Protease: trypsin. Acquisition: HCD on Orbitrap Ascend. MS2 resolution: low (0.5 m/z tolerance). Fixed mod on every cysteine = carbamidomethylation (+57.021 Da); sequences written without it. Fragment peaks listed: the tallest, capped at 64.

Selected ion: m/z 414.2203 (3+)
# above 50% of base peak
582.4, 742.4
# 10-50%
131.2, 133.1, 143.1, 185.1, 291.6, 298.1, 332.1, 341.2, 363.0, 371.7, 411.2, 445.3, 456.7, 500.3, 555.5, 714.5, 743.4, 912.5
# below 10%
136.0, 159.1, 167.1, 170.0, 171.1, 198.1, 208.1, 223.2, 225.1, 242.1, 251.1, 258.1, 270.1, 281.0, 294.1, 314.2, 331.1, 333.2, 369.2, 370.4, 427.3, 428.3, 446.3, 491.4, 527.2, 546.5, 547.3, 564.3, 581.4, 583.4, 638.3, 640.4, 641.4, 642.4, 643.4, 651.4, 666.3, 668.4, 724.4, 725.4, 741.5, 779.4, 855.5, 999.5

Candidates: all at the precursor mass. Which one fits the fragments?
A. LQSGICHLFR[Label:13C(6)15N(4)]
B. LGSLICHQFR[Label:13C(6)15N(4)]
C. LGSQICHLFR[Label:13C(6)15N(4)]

A. Matched b and y ions per candidate: 16 for A, 6 for B and 13 for C.

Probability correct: 0.99
Matched peaks: y1 = 185.1; y3++ = 223.2; b2-NH3 = 225.1; b2 = 242.1; y2 = 332.1; y5++ = 371.7; y3-H2O = 427.3; y6++ or y3-NH3 = 428.3; y3 = 445.3; y7++ = 456.7; y8++ = 500.3; y9-H2O++ = 555.5; y4 = 582.4; y4 isotope = 583.4; b6-H2O = 641.4; y5 = 742.4; y5 isotope = 743.4; b7-NH3 = 779.4; y6 = 855.5; y7 = 912.5; y8 = 999.5